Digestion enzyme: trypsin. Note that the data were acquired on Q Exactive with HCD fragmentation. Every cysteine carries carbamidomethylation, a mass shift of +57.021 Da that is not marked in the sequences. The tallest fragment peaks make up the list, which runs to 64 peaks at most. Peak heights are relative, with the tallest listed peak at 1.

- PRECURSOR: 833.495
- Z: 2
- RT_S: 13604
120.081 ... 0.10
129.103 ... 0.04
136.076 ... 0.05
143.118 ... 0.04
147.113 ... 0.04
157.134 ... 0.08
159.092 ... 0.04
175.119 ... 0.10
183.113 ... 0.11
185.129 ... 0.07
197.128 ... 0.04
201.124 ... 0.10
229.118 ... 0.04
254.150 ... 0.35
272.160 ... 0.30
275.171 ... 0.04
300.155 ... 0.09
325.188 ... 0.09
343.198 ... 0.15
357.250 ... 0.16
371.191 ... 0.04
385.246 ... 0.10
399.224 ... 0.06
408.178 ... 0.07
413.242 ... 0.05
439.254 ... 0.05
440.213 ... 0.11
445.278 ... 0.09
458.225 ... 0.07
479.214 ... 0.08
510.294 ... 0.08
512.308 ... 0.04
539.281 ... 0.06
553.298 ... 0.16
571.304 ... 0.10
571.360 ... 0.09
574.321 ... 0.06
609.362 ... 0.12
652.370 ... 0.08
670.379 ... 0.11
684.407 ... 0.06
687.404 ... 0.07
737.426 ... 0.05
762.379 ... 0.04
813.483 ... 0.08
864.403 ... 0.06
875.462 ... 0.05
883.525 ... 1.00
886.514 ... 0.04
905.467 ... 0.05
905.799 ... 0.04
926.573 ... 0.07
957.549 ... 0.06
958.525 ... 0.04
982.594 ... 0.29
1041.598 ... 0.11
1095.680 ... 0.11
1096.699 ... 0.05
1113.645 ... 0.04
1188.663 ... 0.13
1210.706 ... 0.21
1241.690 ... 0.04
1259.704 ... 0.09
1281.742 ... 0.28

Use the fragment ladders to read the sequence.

The precursor, m/z 833.495 with charge state 2+, has neutral mass 1664.975 Da.

The y-ion series, read from the C-terminus, with a start of 19.018 (water plus a proton):
y1 147.113: +128.095 = K
y2 275.171: +128.058 = Q
y4 445.278: +170.107 = perhaps A + V, or G + L/I (order unknown)
y5 574.321: +129.043 = E
y6 687.404: +113.083 = L/I
y8 883.525: +196.121 = perhaps P + V (order unknown)
y9 982.594: +99.069 = V
y10 1095.680: +113.086 = L/I
y11 1210.706: +115.026 = D
y12 1281.742: +71.036 = A
End of the y ladder to MH+: 384.24 = a gap of unknown composition

b-ion ladder, read starting at the N-terminus, from a single proton (1.007):
b2 201.124: +200.117 = perhaps L/I + S, or T + V (order unknown)
b3 272.160: +71.036 = A
b4 385.246: +113.086 = L/I
b6 571.304: +186.058 = perhaps A + D, or E + G (order unknown)

So far the sequence reads [200.117 Da]ALADLV[196.121 Da]LE[170.107 Da]QK, with masses in place of the unread parts. L = Leu or Ile.

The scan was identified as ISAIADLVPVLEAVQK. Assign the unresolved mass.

- IS: calculated 200.116, observed 200.117
- PV: calculated 196.121, observed 196.121
- AV: calculated 170.106, observed 170.107
Peptide mass: 1664.971 Da (calculated).

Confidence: almost certain
What each peak is: 129.103 y1-H2O, 147.113 y1, 157.134 int. AI-CO, 183.113 b2-H2O, 185.129 int. AI, 197.128 int. VP, 201.124 b2, 229.118 int. DL, 254.150 b3-H2O, 272.160 b3, 275.171 y2, 300.155 int. IAD, 343.198 int. SAIA, 357.250 a4, 371.191 int. AIAD, 385.246 b4, 399.224 int. ADLV, 413.242 int. IADL, 439.254 int. PVLE, 445.278 y4, 510.294 int. PVLEA, 553.298 b6-H2O, 571.304 b6, 574.321 y5, 609.362 int. PVLEAV, 670.379 y6-NH3, 687.404 y6, 883.525 y8, 982.594 y9, 1095.680 y10, 1210.706 y11, 1281.742 y12